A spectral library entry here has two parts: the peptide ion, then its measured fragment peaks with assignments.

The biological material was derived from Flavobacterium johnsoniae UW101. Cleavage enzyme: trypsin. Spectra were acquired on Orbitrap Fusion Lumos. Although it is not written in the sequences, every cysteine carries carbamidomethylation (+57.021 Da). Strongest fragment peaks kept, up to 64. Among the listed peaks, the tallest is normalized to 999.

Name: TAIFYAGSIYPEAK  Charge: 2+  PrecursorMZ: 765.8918
129.102 78 y1-H2O
136.075 75 immonium Y
136.221 70
141.028 62
141.625 57
145.096 154 a2
147.113 88 y1
150.907 67
155.966 70
157.223 65
161.092 84
166.501 69
168.267 69
173.091 255 b2
198.306 85
204.771 76
218.149 176 y2
233.164 115
256.626 83
260.210 79
276.469 79
283.143 162 int FY-CO
286.175 273 b3
291.132 96
298.138 136 int PEA
311.139 120 int FY
444.243 999 y4
459.255 89
476.701 90
607.305 190 y5
677.972 97
701.336 300
864.441 265 y8
935.478 233 y9
1035.177 108
1044.293 88
1098.541 233 y10
1371.637 98
Assignment confidence: 0.99

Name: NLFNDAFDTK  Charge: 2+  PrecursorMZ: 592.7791
110.071 65
113.485 32
119.384 40
120.080 362 immonium F
124.852 34
129.102 126 y1-H2O
130.085 63 y1-NH3
136.075 76
147.112 124 y1
155.117 137
166.752 46
175.118 72
183.112 176
200.128 62
200.138 999 a2
205.415 53
207.550 61
217.097 58
228.133 214 b2
235.143 61
248.160 256 y2
262.117 59 int FN
299.168 67
301.113 108 int NDA
322.186 114
323.189 156
328.616 57
330.181 63
356.582 65
363.185 121 y3
375.202 132 b3
377.144 87 int FND
403.159 67
448.180 130 int FNDA
510.254 144 y4
581.290 167 y5
692.278 66
696.314 82 y6
742.477 94
810.362 233 y7
853.968 76
886.287 63
957.426 559 y8
1080.488 78
Assignment confidence: 0.99

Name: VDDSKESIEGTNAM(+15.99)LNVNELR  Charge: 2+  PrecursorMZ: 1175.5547
158.439 61
161.083 66
161.943 57
175.118 279 y1
198.123 85 int SK-H2O
203.065 91 int DS
215.101 156 b2
216.133 328 int SK
270.264 64
288.201 244 y2
293.665 74
330.128 218 b3
331.175 80
399.618 84
417.159 119 b4
514.260 115 y4-NH3
531.285 289 y4
547.234 90
630.354 234 y5
656.285 304 b6-H2O
674.295 599 b6
743.317 144 b7-H2O
744.395 407 y6
761.327 189 b7
803.409 79
824.681 89
853.482 91
857.479 227 y7
874.409 140 b8
913.494 93
935.474 92
940.518 258 y8-CH4SO
941.509 113
1003.450 159 b9
1011.561 247
1125.594 428 y10-CH4SO
1143.562 108 precursor-CH4SO²⁺
1226.641 182 y11-CH4SO
1283.661 952 y12-CH4SO
1347.654 346 y12
1395.679 128
1412.701 999 y13-CH4SO
1476.703 213 y13
1525.782 256 y14-CH4SO
1595.775 100
1612.813 642 y15-CH4SO
1634.408 93
1676.811 117 y15
1677.803 145 y15+i
1741.859 286 y16-CH4SO
1804.636 98
1805.833 103
Assignment confidence: 0.99

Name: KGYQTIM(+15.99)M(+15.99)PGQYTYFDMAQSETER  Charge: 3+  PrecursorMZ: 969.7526
172.107 162
175.118 318 y1
237.122 118 int YT-CO
247.107 125 int YT-H2O
263.101 63 int FD
265.117 104 int YT
283.139 491 int PGQ
292.129 64 int YQ
295.077 92 int M(+15.99)M(+15.99)
304.161 125 y2
349.149 118 int GYQ
349.185 64 b3
375.164 73
405.207 317 y3
418.208 68
419.709 115 b7²⁺
426.164 97 int YFD
432.221 66
446.201 76 int PGQY
460.215 66 b4-NH3
477.244 67 b4
512.211 64
529.239 133
534.249 140 y4
560.282 100 b5-H2O
578.294 104 b5
621.281 436 y5
625.286 65 b11-H2O²⁺
663.378 91 a6
673.362 89 b6-H2O
691.373 307 b6
731.330 99 y6-H2O
732.317 114 y6-NH3
749.338 381 y6
774.409 150 b7-CH4SO
803.354 63 y7-NH3
820.375 717 y7
838.407 268 b7
857.448 128
893.454 120
903.419 62
904.420 95
905.436 76
921.446 363 b8-CH4SO
951.415 846 y8
951.510 62
954.408 74
985.442 479 b8
1031.378 62
1049.422 67 y9-NH3
1066.440 999 y9
1075.518 108 b10-CH4SO
1092.547 67
1139.517 70 b10
1203.575 91 b11-CH4SO
1213.506 810 y10
1267.574 103 b11
1359.558 65
1376.568 518 y11
1477.618 372 y12
1480.641 61
1622.664 74 y13-H2O
1640.679 172 y13
1641.680 198 y13+i
Assignment confidence: 0.99